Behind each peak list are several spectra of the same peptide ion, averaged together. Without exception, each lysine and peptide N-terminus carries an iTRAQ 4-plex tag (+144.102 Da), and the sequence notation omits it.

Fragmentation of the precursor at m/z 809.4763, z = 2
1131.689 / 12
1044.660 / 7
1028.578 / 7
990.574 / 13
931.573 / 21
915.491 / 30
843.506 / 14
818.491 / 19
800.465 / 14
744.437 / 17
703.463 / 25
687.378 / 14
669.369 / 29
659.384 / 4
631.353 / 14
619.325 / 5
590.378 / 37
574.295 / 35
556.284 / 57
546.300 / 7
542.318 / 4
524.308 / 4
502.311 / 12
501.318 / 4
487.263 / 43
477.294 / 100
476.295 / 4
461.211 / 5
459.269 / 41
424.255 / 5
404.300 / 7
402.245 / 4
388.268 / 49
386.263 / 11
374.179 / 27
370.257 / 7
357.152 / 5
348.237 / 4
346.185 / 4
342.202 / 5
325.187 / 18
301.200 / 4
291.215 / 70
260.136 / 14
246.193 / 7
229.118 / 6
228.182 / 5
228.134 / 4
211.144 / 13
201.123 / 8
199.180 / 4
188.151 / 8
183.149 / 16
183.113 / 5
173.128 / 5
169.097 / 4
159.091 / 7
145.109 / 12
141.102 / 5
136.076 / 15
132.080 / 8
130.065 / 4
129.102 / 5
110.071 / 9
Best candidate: DNLSIIDIIWK, 99%
Theoretical neutral mass: 1616.9381 Da
Matched intensity: 69%
Order not shown by the fragments: none
Ions assigned: 145.109 cleaved tag; 159.091 Imm-W; 173.128 int(LS-CO); 183.113 int(LS-H2O); 201.123 int(LS); 228.134 int(NL); 229.118 int(ID); 260.136 b1; 291.215 y1; 342.202 int(IID); 346.185 a2; 357.152 b2-NH3; 374.179 b2; 459.269 a3; 477.294 y2; 487.263 b3; 546.300 a4; 556.284 b4-H2O; 574.295 b4; 590.378 y3; 659.384 a5; 669.369 b5-H2O; 687.378 b5; 703.463 y4; 800.465 b6; 818.491 y5; 915.491 b7; 931.573 y6; 1028.578 b8; 1044.660 y7; 1131.689 y8

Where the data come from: The sample is from Plasmodium falciparum. The fragments were produced by HCD.